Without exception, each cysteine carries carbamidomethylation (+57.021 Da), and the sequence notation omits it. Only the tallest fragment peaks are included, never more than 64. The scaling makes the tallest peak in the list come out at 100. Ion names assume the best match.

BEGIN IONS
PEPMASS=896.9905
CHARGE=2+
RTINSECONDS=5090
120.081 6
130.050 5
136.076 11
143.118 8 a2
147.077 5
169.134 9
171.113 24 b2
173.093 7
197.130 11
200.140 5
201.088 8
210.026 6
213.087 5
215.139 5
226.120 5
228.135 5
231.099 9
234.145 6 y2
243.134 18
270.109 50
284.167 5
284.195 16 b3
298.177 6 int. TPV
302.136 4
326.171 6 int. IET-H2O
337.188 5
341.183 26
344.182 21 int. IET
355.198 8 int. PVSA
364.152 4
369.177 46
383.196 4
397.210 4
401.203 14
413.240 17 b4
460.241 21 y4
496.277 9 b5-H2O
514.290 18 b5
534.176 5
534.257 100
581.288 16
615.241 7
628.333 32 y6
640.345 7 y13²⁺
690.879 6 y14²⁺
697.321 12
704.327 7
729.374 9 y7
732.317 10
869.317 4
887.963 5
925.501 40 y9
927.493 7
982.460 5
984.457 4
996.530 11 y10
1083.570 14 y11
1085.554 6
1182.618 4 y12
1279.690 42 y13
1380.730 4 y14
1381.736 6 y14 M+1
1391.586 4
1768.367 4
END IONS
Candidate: AVIETPVSAPVTPAPESK (prob. 99%)
Formula: C80H133N19O27 | Calculated monoisotopic mass: 1791.9618 Da | Precursor error: +2.6 ppm | Explained intensity: 41% | Bond coverage: 12 of 17 | Termini: one end was not made by the enzyme | Stretches of unproven order: A1-V2, P10-V11, P13-A14, P15-E16, S17-K18

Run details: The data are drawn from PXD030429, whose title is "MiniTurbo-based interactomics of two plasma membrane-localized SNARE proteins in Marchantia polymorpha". The sample material stems from Marchantia polymorpha. The digest was prepared with trypsin. Tandem mass spectra were obtained on Q Exactive by means of HCD fragmentation.